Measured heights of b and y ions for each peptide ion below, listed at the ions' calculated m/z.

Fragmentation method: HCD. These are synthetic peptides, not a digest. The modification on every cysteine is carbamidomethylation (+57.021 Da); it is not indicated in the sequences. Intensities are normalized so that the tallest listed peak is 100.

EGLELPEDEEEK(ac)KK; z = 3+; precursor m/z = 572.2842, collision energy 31
BEGIN PEAKS
147.11 2 (y1)
187.07 3 (b2)
275.21 1 (y2)
300.16 3 (b3)
445.31 2 (y3)
474.24 2 (y7++)
538.76 3 (y8++)
574.36 2 (y4)
587.29 100 (y9++)
643.83 20 (y10++)
703.40 2 (y5)
708.35 4 (y11++)
832.44 3 (y6)
947.47 9 (y7)
1076.51 5 (y8)
1173.56 6 (y9)
END PEAKS

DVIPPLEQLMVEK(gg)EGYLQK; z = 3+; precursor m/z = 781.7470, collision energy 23
BEGIN PEAKS
215.10 23 (b2)
328.19 14 (b3)
608.34 1 (y5)
960.00 7 (y15++)
1008.53 100 (y16++)
1065.07 7 (y17++)
END PEAKS

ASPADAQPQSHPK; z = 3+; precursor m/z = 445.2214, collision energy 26
BEGIN PEAKS
159.08 32 (b2)
244.17 28 (y2)
327.17 4 (b4)
347.19 62 (y6++)
381.22 3 (y3)
442.19 3 (b5)
468.26 22 (y4)
504.25 8 (y9++)
513.23 4 (b6)
539.77 13 (y10++)
588.29 100 (y11++)
596.32 10 (y5)
631.81 3 (y12++)
693.37 100 (y6)
821.43 4 (y7)
892.46 6 (y8)
1007.49 10 (y9)
1078.53 4 (y10)
END PEAKS

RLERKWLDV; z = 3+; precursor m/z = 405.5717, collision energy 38
BEGIN PEAKS
118.09 71 (y1)
233.11 34 (y2)
270.19 15 (b2)
278.17 48 (b4++)
342.22 100 (b5++)
399.24 41 (b3)
435.26 45 (b6++)
491.80 21 (b7++)
549.31 38 (b8++)
555.34 37 (b4)
683.43 11 (b5)
869.51 8 (b6)
END PEAKS

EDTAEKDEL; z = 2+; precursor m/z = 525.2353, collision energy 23
BEGIN PEAKS
132.10 90 (y1)
245.08 54 (b2)
346.12 15 (b3)
403.20 19 (y7++)
504.27 61 (y4)
633.31 100 (y5)
704.35 68 (y6)
805.39 78 (y7)
918.37 56 (b8)
920.42 10 (y8)
END PEAKS

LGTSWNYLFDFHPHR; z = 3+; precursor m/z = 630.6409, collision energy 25
BEGIN PEAKS
171.11 15 (b2)
175.12 8 (y1)
205.12 3 (y3++)
272.16 10 (b3)
273.65 5 (y4++)
347.18 19 (y5++)
359.19 5 (b4)
404.70 2 (y6++)
409.23 37 (y3)
478.23 12 (y7++)
534.77 20 (y8++)
546.29 11 (y4)
616.30 35 (y9++)
673.33 68 (y10++)
693.36 11 (y5)
766.37 88 (y11++)
808.38 11 (y6)
809.88 85 (y12++)
860.40 38 (y13++)
888.92 100 (y14++)
955.45 19 (y7)
1068.54 7 (y8)
1231.60 6 (y9)
END PEAKS

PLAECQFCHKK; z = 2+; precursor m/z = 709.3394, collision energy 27
BEGIN PEAKS
147.11 10 (y1)
211.14 57 (b2)
275.21 23 (y2)
282.18 34 (b3)
411.22 27 (b4)
412.27 17 (y3)
504.23 8 (y7++)
568.75 9 (y8++)
571.25 6 (b5)
572.30 16 (y4)
604.27 100 (y9++)
636.29 83 (b10++)
660.81 52 (y10++)
699.31 8 (b6)
719.37 19 (y5)
846.38 8 (b7)
847.42 17 (y6)
1006.41 6 (b8)
1007.45 41 (y7)
1136.50 36 (y8)
1143.47 14 (b9)
1207.53 71 (y9)
1271.57 6 (b10)
1320.62 8 (y10)
END PEAKS

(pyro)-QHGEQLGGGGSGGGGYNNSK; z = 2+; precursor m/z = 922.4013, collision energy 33
BEGIN PEAKS
147.11 5 (y1)
234.14 8 (y2)
249.10 40 (b2)
306.12 24 (b3)
348.19 11 (y3)
435.16 42 (b4)
462.23 14 (y4)
563.22 100 (b5)
625.29 6 (y5)
676.30 25 (b6)
682.32 8 (y6)
705.32 2 (y16++)
733.33 11 (b7)
739.34 7 (y7)
790.35 6 (b8)
796.36 8 (y8)
847.37 6 (b9)
853.38 11 (y9)
904.39 4 (b10)
940.41 7 (y10)
991.42 3 (b11)
997.43 8 (y11)
1048.44 2 (b12)
1054.45 10 (y12)
1105.47 2 (b13)
1111.48 15 (y13)
1162.49 2 (b14)
1168.50 48 (y14)
1219.51 5 (b15)
1281.58 16 (y15)
1382.57 3 (b16)
1409.64 4 (y16)
1496.61 2 (b17)
1538.68 1 (y17)
1595.70 3 (y18)
END PEAKS

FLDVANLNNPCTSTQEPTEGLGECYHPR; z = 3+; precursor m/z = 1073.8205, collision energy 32
BEGIN PEAKS
175.12 15 (y1)
261.16 43 (b2)
272.17 81 (y2)
376.19 100 (b3)
409.23 23 (y3)
459.70 4 (y7++)
475.26 9 (b4)
544.75 5 (y9++)
546.29 10 (b5)
572.29 9 (y4)
609.27 5 (y10++)
659.80 3 (y11++)
660.34 5 (b6)
708.32 33 (y12++)
732.32 22 (y5)
773.42 10 (b7)
861.37 11 (y6)
887.46 3 (b8)
918.39 48 (y7)
981.44 8 (y17++)
1001.51 7 (b9)
1031.47 9 (y8)
1088.49 46 (y9)
1109.98 60 (y19++)
1167.00 12 (y20++)
1224.02 15 (y21++)
1280.56 8 (y22++)
1318.58 10 (y11)
1337.58 10 (y23++)
1373.10 8 (y24++)
1415.64 87 (y12)
1544.68 20 (y13)
1672.74 7 (y14)
1773.79 7 (y15)
1860.82 6 (y16)
1961.87 5 (y17)
END PEAKS

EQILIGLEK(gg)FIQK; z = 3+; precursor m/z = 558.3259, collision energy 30
BEGIN PEAKS
147.11 57 (y1)
258.11 31 (b2)
275.17 31 (y2)
388.26 22 (y3)
389.23 9 (y5++)
453.76 23 (y6++)
484.28 15 (b4)
510.30 27 (y7++)
535.32 43 (y4)
538.81 100 (y8++)
595.35 97 (y9++)
651.89 46 (y10++)
708.43 24 (y11++)
777.46 53 (y5)
906.50 69 (y6)
1076.61 80 (y8)
1189.69 22 (y9)
END PEAKS

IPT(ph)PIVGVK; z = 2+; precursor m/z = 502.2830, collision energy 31
BEGIN PEAKS
147.11 12 (y1)
211.14 6 (b2)
246.18 1 (y2)
303.20 7 (y3)
306.71 4 (y6++)
392.16 9 (b3)
402.27 8 (y4)
445.74 100 (y8++)
489.21 1 (b4)
515.36 3 (y5)
612.41 45 (y6)
857.45 1 (b8)
890.47 7 (y8)
END PEAKS